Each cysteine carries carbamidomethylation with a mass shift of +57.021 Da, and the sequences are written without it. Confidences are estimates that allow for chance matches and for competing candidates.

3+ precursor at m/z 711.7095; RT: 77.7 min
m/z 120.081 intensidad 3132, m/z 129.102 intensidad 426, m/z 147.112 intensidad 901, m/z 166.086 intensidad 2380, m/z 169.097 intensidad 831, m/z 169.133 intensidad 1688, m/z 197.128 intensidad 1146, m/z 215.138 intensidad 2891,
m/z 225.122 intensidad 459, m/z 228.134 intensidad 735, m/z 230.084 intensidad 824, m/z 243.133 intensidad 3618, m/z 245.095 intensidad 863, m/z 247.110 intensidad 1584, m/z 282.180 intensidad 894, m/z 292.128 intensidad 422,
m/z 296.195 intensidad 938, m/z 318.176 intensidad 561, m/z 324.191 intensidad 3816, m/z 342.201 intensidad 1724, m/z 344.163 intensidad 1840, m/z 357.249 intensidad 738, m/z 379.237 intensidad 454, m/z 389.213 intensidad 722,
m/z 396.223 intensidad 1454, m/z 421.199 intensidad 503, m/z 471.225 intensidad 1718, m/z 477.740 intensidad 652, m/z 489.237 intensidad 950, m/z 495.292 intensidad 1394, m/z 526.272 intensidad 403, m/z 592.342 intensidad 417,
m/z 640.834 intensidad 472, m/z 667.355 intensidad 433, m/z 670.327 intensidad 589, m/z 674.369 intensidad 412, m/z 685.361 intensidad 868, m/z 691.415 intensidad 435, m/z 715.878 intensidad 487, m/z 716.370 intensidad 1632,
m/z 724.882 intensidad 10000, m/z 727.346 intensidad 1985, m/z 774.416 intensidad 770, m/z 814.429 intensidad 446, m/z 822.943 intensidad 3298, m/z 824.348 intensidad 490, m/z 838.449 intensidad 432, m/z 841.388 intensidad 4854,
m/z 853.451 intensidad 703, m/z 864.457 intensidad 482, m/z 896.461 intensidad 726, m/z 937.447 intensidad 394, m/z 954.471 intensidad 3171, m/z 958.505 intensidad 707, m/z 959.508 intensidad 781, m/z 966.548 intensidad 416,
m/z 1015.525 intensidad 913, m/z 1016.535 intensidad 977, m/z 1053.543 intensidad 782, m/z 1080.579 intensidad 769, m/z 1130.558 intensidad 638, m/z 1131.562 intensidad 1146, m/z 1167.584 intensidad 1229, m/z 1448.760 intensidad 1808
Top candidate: ELVM[Oxidation]PVPALNVINGGSHAGNK [very high, 99%]
Calculated monoisotopic mass: 2132.1048 Da
Precursor mass error: +0.9 ppm
Share of listed intensity explained: 80%
Backbone bonds with an ion: 16 of 20
Species: Marchantia polymorpha
Measured neutral mass: 2132.107 Da
Order taken from the database: E1-L2, P7-A8, G15-S16, G19-N20
Matched peaks:
y1 147.112
y3 318.176
y4 389.213
y5 526.272
y7 670.327
y8 727.346
y9 841.388
y9 2+ 421.199
y10 954.471
y10 2+ 477.740
y11 1053.543
y12 1167.584
y13 2+ 640.834
y15 1448.760
y15 2+ 724.882
y16 2+ 774.416
y17 2+ 822.943
y18 2+ 896.461
b2 243.133
b3 342.201
b4 489.237
b6 685.361
b8 853.451
b10 1080.579
y1-H2O 129.102
y10-NH3 937.447
y15-H2O 2+ 715.878
y15-NH3 2+ 716.370
y17-NH3 2+ 814.429
y18-CH4SO 2+ 864.457
b2-H2O 225.122
b3-H2O 324.191
b4-H2O 471.225
a2 215.138
int(PA) 169.097
int(PV-CO) 169.133
int(PV) 197.128
int(LN) 228.134
int(M[Oxidation]P) 245.095
int(VM[Oxidation]) 247.110
int(PAL) 282.180
int(VM[Oxidation]P) 344.163
int(PALN) 396.223
int(PALNV) 495.292
int(PVPALN) 592.342

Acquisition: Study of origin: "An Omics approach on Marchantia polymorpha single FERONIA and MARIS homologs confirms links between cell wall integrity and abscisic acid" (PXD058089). Biological source: Marchantia polymorpha. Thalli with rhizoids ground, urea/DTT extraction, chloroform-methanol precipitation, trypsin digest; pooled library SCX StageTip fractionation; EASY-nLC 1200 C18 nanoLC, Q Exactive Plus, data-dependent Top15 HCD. Recorded for this sample: run type: fraction series; material: thallus with rhizoids; pooled conditions: Tak-1, Tak-2, Mpfer-1, Mpmri-1; extract: strong cation exchange fractionation; fraction: SCX fraction 7. Protein cleavage by trypsin. Note that the data were acquired on Q Exactive Plus with HCD fragmentation.